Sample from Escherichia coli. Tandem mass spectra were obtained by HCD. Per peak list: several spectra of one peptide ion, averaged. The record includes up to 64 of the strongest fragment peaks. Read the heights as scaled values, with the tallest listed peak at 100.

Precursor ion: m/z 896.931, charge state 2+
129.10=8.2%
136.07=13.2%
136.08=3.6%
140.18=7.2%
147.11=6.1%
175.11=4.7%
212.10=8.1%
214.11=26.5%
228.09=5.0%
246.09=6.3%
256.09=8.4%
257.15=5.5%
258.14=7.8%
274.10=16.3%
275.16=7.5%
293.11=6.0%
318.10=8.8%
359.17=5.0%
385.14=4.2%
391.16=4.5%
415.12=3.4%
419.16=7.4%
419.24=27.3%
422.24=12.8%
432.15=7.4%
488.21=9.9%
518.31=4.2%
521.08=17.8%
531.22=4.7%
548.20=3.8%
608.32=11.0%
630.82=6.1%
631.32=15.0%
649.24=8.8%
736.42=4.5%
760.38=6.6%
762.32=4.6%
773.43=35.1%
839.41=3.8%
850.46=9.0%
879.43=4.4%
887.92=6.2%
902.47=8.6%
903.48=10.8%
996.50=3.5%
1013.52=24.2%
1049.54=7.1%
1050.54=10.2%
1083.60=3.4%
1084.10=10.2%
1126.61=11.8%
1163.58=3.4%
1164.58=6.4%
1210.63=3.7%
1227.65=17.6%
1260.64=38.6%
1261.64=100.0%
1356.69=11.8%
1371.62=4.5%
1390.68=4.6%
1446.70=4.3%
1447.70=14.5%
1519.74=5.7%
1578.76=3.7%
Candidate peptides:
1. DGTYETIYNKWFQK | very strong
Chemical formula: C84H117N19O25 | Theoretical neutral mass: 1791.8468 Da | Share of listed intensity explained: 31% | From protein: Putative ABC transporter arginine-binding protein 2 (artI, P30859) | Taxon: Escherichia coli | Order not shown by the fragments: G2-T3
Fragment matches:
129.10=8.2% "y1-H2O"
136.07=13.2% "n/a"
136.08=3.6% "n/a"
140.18=7.2% "n/a"
147.11=6.1% "y1"
175.11=4.7% "n/a"
212.10=8.1% "n/a"
214.11=26.5% "n/a"
228.09=5.0% "n/a"
246.09=6.3% "n/a"
256.09=8.4% "b3-H2O"
257.15=5.5% "n/a"
258.14=7.8% "y2-NH3"
274.10=16.3% "b3"
275.16=7.5% "y2"
293.11=6.0% "n/a"
318.10=8.8% "n/a"
359.17=5.0% "n/a"
385.14=4.2% "n/a"
391.16=4.5% "n/a"
415.12=3.4% "n/a"
419.16=7.4% "b4-H2O"
419.24=27.3% "n/a"
422.24=12.8% "y3"
432.15=7.4% "n/a"
488.21=9.9% "n/a"
518.31=4.2% "n/a"
521.08=17.8% "n/a"
531.22=4.7% "n/a"
548.20=3.8% "b5-H2O"
608.32=11.0% "y4"
630.82=6.1% "n/a"
631.32=15.0% "n/a"
649.24=8.8% "b6-H2O"
736.42=4.5% "y5"
760.38=6.6% "y11(2+)"
762.32=4.6% "b7-H2O"
773.43=35.1% "n/a"
839.41=3.8% "y13(2+)"
850.46=9.0% "y6"
879.43=4.4% "n/a"
887.92=6.2% "p-H2O(2+)"
902.47=8.6% "n/a"
903.48=10.8% "n/a"
996.50=3.5% "y7-NH3"
1013.52=24.2% "y7"
1049.54=7.1% "n/a"
1050.54=10.2% "n/a"
1083.60=3.4% "n/a"
1084.10=10.2% "n/a"
1126.61=11.8% "y8"
1163.58=3.4% "n/a"
1164.58=6.4% "n/a"
1210.63=3.7% "y9-NH3"
1227.65=17.6% "y9"
1260.64=38.6% "n/a"
1261.64=100.0% "n/a"
1356.69=11.8% "y10"
1371.62=4.5% "b11"
1390.68=4.6% "n/a"
1446.70=4.3% "n/a"
1447.70=14.5% "n/a"
1519.74=5.7% "y11"
1578.76=3.7% "n/a"